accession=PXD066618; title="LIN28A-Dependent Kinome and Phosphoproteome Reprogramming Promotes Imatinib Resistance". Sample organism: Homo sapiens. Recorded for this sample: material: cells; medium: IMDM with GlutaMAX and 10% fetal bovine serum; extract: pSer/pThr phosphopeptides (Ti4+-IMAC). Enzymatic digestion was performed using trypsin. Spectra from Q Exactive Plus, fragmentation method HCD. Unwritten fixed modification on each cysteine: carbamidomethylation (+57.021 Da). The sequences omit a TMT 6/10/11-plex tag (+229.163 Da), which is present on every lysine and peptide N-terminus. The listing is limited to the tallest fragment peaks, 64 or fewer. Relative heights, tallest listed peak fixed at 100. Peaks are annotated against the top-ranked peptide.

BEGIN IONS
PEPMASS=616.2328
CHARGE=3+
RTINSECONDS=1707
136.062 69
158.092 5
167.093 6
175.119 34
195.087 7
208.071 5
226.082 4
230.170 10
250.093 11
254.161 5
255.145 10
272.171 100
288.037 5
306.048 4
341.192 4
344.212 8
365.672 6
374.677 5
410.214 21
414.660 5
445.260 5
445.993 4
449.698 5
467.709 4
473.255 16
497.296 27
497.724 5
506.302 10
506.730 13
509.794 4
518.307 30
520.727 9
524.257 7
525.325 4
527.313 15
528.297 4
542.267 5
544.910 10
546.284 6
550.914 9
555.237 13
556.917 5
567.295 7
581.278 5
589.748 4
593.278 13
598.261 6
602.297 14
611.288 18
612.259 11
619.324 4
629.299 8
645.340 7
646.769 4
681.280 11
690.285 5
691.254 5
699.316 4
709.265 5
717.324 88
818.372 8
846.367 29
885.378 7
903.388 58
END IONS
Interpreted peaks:
  175.119 y1+
  272.171 y2+
  344.212 b1+
  473.255 b2+
  602.297 b3+
  717.324 b4+
  846.367 b5+
  903.388 b6+
  520.727 b7++
  158.092 y1-NH3+
  254.161 y2-H2O+
  255.145 y2-NH3+
  341.192 y3-H3PO4+
  542.267 y5-H3PO4+
  709.265 y6-H3PO4+
  699.316 b4-H2O+
  885.378 b6-H2O+
  555.237 b8-H3PO4++
  612.259 b9-H3PO4++
  445.260 a2+
  818.372 a5+
  167.093 internal GH-CO
  195.087 internal GH
  230.170 whole tag
Assignment: NEEDEGHS[Phospho]NSS[Phospho]PR
Reliability: 0.98
Chemical formula: C63[13C]4H106N21[15N]O35P2 | Calculated monoisotopic mass: 1845.6771 Da | Share of listed intensity explained: 54% | Backbone bonds with an ion: 9 of 12 | Source protein: Heterogeneous nuclear ribonucleoprotein D0 (HNRNPD, Q14103)